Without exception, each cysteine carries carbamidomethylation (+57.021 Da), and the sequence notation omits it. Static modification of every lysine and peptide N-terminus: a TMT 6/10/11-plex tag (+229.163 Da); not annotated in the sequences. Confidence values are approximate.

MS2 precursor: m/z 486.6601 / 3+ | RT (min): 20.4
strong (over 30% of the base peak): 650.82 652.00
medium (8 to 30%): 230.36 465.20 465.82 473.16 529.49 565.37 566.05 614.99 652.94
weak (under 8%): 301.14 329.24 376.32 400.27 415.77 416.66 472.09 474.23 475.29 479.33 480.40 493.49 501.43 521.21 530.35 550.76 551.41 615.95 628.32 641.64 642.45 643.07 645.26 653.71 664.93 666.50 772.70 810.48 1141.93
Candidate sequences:
* VAEVKPK, 0.99
Modified residues: only the fixed ones
Molecular formula: C59[13C]12H123N12[15N]3O16
Calculated monoisotopic mass: 1456.9586 Da
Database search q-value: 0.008
Measured neutral mass: 1456.958 Da
Order taken from the database: none
Peak labels: 565.37 y6++; 465.82 y4++; 473.16 y2; 529.49 b3 or y5++; 329.24 b1; 493.49 b5++; 474.23 y2 isotope; 400.27 b2; 376.32 y1; 415.77 y3++; 628.32 b4

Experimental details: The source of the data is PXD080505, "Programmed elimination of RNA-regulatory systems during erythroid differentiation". The study covers Homo sapiens and Mus musculus. The sample: material: sorted blood reticulocytes; method: TMT multiplexed, SPS-MS3 with FAIMS; fraction: BPRP fraction 01. Protease for the digest: trypsin. Fragmentation type: CID. Low-resolution MS/MS; allow 0.5 m/z on fragment masses.